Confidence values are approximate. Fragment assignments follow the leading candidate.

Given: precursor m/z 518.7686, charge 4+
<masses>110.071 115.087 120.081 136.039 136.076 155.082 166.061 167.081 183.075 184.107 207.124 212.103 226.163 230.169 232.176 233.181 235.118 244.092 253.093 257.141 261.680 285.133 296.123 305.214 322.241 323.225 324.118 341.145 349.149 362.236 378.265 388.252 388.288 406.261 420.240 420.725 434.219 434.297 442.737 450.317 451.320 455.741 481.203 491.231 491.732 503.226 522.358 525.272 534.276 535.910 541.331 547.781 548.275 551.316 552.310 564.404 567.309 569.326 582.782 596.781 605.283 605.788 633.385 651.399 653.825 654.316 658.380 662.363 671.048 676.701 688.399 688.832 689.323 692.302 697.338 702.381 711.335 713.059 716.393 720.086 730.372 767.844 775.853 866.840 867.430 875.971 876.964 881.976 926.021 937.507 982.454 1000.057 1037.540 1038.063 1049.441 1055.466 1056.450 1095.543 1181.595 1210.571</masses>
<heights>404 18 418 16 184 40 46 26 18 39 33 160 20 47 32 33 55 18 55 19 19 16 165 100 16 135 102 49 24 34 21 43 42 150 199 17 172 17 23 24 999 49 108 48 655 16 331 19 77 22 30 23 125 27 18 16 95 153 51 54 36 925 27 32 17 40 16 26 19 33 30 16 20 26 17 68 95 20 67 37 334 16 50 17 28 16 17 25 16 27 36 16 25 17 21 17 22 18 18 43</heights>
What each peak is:
mz,ion
451.320,y(1)
226.163,y(1)²⁺
522.358,y(2)
261.680,y(2)²⁺
651.399,y(3)
420.240,b(1)
567.309,b(2)
730.372,b(3)
867.430,b(4)
434.219,b(4)²⁺
982.454,b(5)
491.732,b(5)²⁺
1095.543,b(6)
548.275,b(6)²⁺
1210.571,b(7)
605.788,b(7)²⁺
654.316,b(8)²⁺
711.335,b(9)²⁺
775.853,b(10)²⁺
434.297,y(1)-NH3
633.385,y(3)-H2O
596.781,b(7)-H2O²⁺
702.381,a(3)
184.107,internal PN-CO
212.103,internal PN
244.092,internal NE
253.093,internal HD
341.145,internal PNE
481.203,internal HDLD
110.071,H immonium
120.081,F immonium
136.076,Y immonium
305.214,tag ion
Proposed peptides:
  [TMTpro]-DFYHDLDPNEAK[TMTpro]	secure
Molecular formula: C81[13C]14H140N18[15N]4O29
Calculated mass: 2071.0508 Da
Mass error: -2.6 ppm
Backbone bonds with an ion: 11 of 11
Organism: Homo sapiens
Precursor neutral mass: 2071.045 Da

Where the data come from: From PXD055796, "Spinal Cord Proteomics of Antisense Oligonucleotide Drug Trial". The sample analysed here came from Homo sapiens. Experimental condition: run type: fraction series; material: spinal cord tissue; extract: high-pH reversed-phase peptide fraction; fraction: 56. Digestion was done with trypsin. Instrument: Orbitrap Astral; fragmentation: HCD.